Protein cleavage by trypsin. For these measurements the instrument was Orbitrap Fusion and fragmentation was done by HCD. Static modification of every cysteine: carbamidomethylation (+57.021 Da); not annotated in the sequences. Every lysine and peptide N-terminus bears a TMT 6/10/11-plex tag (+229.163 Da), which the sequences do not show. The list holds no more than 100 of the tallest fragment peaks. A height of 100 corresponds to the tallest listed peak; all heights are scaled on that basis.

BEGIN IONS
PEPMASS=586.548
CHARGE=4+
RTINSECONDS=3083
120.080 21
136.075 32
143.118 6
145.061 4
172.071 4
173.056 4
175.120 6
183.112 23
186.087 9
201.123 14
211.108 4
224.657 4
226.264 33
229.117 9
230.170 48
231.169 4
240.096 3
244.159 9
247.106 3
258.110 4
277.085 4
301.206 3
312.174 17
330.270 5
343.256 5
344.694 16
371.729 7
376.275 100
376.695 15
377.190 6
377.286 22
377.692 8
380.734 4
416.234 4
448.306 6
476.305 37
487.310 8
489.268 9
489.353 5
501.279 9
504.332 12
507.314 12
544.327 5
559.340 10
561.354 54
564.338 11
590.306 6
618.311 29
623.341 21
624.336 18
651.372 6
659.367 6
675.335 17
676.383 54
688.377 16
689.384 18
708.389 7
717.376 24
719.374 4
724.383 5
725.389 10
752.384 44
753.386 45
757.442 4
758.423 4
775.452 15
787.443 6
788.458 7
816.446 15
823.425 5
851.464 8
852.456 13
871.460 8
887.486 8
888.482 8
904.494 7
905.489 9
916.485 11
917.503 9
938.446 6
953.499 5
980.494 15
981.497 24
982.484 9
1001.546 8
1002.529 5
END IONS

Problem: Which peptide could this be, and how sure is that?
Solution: MQEVVANLQYDDGSGMK - near certain, 99%

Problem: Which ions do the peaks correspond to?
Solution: y(1) = 376.275; y(2) = 507.314; y(3) = 564.338; y(4) = 651.372; y(5) = 708.389; y(6) = 823.425; y(7) = 938.446; b(2) = 489.268; b(3) = 618.311; b(4) = 717.376; b(5) = 816.446; b(6) = 887.486; a(4) = 689.384; a(5) = 788.458; imm Y = 136.075; tag ion = 230.170; b(6) iso1 = 888.482